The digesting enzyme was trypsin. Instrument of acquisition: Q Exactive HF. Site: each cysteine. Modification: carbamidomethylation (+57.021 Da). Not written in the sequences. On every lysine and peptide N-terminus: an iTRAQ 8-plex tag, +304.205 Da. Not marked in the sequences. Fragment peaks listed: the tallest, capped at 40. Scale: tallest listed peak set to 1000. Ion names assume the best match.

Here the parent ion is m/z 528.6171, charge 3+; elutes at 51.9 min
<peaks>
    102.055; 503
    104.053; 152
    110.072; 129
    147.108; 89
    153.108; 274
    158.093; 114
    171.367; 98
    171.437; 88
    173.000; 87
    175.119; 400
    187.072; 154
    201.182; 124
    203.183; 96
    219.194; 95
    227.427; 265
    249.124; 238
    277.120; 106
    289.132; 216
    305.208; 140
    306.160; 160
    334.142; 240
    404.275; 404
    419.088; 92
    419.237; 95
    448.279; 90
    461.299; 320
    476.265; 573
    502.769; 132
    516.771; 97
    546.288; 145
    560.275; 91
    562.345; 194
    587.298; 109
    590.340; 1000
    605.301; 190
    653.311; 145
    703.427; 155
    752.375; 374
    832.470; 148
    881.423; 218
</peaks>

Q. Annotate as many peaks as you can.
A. y1 (175.119); y2 (306.160); y3 (419.237); y4 (476.265); y5 (605.301); y6 (752.375); y7 (881.423); b1 (404.275); b2 (461.299); b3 (590.340); b4 (703.427); b5 (832.470); y1-NH3 (158.093); y2-NH3 (289.132); y5-H2O (587.298); a3 (562.345); internal GE (187.072); internal EF-CO (249.124); internal EF (277.120); internal FEG (334.142); imm E (102.055); imm M (104.053)

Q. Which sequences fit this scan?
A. VGEIEFEGLMR
Probability correct: 99%
Runners-up: none close